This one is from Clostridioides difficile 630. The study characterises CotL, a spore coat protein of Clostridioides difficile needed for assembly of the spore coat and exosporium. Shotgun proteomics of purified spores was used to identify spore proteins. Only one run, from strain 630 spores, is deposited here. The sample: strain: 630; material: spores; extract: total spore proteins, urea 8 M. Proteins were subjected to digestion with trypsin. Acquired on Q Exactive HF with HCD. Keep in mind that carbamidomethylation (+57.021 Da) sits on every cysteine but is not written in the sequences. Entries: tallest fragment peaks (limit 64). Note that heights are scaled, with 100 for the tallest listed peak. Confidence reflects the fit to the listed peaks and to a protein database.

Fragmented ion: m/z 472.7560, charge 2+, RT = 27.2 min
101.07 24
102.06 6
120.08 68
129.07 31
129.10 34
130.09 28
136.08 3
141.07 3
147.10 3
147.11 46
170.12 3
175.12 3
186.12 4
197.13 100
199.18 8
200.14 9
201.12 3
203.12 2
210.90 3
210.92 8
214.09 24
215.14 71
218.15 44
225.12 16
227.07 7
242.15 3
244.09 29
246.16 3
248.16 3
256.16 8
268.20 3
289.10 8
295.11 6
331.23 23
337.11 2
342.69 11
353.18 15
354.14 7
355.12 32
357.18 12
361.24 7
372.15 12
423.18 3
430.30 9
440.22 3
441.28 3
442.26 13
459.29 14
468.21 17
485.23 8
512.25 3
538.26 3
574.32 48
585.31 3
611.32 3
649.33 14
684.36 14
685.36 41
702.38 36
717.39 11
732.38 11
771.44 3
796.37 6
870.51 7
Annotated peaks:
mz,ion
147.11,y1 +K
218.15,y2 +A
331.23,y3 +L
459.29,y4 +Q
574.32,y5 +D
702.38,y6 +Q
129.10,y1-H2O
130.09,y1-NH3
200.14,y2-H2O
201.12,y2-NH3
441.28,y4-H2O
442.26,y4-NH3
684.36,y6-H2O
685.36,y6-NH3
342.69,y6-H2O^2
225.12,b2-H2O
353.18,b3-H2O
468.21,b4-H2O
102.06,a1
215.14,a2
242.15,IQ internal
244.09,QD internal
357.18,IQD internal
372.15,QDQ internal
101.07,immonium Q
Best match: EIQDQLAK [99%]
Modified residues: none; Mass error: -0.0 ppm; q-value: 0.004; Measured neutral mass: 943.497 Da